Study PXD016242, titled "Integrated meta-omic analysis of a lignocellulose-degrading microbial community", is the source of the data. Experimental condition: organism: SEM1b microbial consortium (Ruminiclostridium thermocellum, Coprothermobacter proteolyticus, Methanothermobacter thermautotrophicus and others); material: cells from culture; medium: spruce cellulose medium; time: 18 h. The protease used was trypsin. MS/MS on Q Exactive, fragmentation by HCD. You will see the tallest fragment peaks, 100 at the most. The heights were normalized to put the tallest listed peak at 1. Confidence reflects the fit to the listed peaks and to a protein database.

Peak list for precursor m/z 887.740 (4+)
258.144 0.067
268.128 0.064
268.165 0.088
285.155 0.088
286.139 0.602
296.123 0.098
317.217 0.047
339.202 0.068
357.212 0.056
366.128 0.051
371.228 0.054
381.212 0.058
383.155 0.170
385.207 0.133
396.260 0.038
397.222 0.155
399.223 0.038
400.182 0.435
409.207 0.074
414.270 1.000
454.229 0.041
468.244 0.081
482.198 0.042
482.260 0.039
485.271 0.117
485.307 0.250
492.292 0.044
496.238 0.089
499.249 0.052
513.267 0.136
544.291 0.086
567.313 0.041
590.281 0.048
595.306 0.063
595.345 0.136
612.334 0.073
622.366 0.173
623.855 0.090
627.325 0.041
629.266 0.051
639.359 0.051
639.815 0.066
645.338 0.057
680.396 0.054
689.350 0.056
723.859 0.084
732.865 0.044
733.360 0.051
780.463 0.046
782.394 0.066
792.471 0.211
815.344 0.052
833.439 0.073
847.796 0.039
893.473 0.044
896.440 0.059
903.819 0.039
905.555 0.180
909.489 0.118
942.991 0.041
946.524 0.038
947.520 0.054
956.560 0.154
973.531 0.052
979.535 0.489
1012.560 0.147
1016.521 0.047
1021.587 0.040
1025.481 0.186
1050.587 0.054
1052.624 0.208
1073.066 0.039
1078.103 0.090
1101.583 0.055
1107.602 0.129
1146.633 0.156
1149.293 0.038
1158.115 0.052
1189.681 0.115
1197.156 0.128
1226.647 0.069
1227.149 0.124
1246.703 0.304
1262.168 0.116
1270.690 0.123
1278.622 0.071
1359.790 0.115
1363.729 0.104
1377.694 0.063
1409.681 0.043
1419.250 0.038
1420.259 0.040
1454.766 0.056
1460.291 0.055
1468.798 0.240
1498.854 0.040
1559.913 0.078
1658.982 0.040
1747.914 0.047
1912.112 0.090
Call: NLGDIVPIWFTHNEPGVVSLLGHFLGIHAPGIK
ID confidence: 0.99
Modifications: none
Monoisotopic mass: 3546.9140 Da
Cleavages seen: 24 of 32
Source protein: Beta-glucosidase A (bglA, P26208)
Neutral mass: 3546.931 Da
Peak labels:
y4: 414.270
internal-LGD: 286.139
y27^3: 979.535
b4: 400.182
y12: 1246.703
y5: 485.307
y27^2: 1468.798
y8: 792.471
y10: 1052.624
y9: 905.555
y6: 622.366
b4-17: 383.155
y22^2: 1146.633
internal-PIW: 397.222
y19^2: 956.560
y28^3: 1012.560
b5: 513.267
y11^2: 595.345
internal-GDIV: 385.207
y31^3: 1107.602
y23^2: 1197.156
y24^2: 1270.690
y25^3: 909.489
a5: 485.271
y24-17^2: 1262.168
y13: 1359.790
y11: 1189.681
y25^2: 1363.729
y19: 1912.112
y12^2: 623.855
y21^2: 1078.103
b5-17: 496.238
b3: 285.155
internal-PGI: 268.165
internal-PIWF: 544.291
y15: 1559.913
b6: 612.334
internal-APGI: 339.202
internal-PIWFTH: 782.394
b3-17: 268.128
b6-17: 595.306
internal-PIWFT: 645.338
b27-18^2: 1454.766
y27-17^2: 1460.291
internal-SLLG: 371.228
y13^2: 680.396
y3: 317.217
internal-THNE: 482.198
y16: 1658.982
y26^2: 1420.259
internal-LGDI: 399.223
y4-18: 396.260